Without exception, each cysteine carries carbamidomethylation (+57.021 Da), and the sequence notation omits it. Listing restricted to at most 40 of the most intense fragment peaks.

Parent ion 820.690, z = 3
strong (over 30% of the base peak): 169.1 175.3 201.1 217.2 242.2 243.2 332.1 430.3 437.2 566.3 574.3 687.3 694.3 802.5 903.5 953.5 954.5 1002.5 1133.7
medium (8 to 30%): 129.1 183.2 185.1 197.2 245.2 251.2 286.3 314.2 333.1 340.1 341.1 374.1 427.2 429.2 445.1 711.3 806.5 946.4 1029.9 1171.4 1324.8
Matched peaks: 175.3 = y(1) +R, 574.3 = y(5), 687.3 = y(6) +I, 802.5 = y(7) +D, 903.5 = y(8) +T, 1002.5 = y(9) +V, 1133.7 = y(10) +M, 1029.9 = y(17)²⁺, 251.2 = b(5)²⁺, 429.2 = y(4)-NH3, 374.1 = a(4)
First choice: DNGDVCQDCIQMVTDIQTAVR + a sodium ion in place of a proton (+21.982 Da) (site open) - 40% / anything else - 60%
Precursor neutral mass: 2459.048 Da

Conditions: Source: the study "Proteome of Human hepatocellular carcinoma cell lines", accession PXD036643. This one is from Homo sapiens. Conditions of this sample: run type: fraction series; strain: HCCLM3; material: cultured cells; health: hepatocellular carcinoma; medium: DMEM with 10% fetal bovine serum; extract: whole-cell lysate tryptic peptides, high-pH reversed-phase fractionated; fraction: 3. The digestion used trypsin. The mass spectrometer used was Q Exactive HF, with HCD as the fragmentation method. Expect fragment mass errors of up to 0.5 m/z.